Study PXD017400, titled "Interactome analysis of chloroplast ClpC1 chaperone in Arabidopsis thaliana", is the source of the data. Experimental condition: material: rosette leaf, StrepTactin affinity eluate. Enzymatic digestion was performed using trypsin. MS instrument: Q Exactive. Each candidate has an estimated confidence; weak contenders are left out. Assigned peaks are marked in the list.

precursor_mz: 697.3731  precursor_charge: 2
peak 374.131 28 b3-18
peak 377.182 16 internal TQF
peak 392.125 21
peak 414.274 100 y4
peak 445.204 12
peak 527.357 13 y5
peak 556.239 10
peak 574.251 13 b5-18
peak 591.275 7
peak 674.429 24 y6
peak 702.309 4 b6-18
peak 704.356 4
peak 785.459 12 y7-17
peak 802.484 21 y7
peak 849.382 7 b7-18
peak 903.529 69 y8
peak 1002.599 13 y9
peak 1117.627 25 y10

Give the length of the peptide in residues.
Length: 12 residues.

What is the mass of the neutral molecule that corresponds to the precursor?
The calculation (m/z − 1.00728) × 2 returns 1392.732 Da.

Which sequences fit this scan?
EFDVTQFIPAVK, probability 99%

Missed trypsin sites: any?
None were missed.

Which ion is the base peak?
m/z 414.274: y4, the last 4 residues (PAVK), charge 1+.